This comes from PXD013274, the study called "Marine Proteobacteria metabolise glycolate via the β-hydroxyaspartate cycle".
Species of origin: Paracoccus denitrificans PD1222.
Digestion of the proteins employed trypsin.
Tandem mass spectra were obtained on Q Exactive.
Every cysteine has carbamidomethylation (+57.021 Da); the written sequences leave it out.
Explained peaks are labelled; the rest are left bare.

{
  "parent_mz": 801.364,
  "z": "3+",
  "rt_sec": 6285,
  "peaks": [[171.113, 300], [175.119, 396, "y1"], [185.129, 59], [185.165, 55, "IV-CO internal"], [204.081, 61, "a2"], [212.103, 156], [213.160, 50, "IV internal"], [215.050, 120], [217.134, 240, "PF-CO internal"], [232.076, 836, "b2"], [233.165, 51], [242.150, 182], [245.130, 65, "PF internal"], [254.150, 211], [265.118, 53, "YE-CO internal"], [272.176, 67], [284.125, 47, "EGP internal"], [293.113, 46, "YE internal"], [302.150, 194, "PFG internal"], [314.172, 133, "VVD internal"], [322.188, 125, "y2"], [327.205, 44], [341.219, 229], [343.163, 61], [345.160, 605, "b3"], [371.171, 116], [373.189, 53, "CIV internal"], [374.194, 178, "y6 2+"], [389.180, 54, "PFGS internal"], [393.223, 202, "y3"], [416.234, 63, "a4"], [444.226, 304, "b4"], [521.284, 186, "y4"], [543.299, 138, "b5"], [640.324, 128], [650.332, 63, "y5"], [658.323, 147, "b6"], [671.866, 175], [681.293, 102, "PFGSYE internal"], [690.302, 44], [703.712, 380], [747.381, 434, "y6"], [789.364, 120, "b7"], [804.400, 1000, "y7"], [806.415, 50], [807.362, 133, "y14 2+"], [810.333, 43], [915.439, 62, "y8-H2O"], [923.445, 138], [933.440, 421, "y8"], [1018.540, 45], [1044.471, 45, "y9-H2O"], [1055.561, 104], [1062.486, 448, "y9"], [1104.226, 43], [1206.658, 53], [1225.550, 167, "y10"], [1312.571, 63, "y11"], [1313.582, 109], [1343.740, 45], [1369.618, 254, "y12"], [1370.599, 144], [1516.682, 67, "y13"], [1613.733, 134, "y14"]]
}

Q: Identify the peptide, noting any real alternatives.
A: ACIVVDMPFGSYEEGPEQAFR
How sure: 99%

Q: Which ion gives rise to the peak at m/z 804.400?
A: For m/z 804.400, the assignment is y7: the last 7 residues (GPEQAFR), charge 1+.

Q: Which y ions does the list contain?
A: y1, y2, y3, y4, y5, y6, y7, y8, y9, y10, y11, y12, y13 and y14.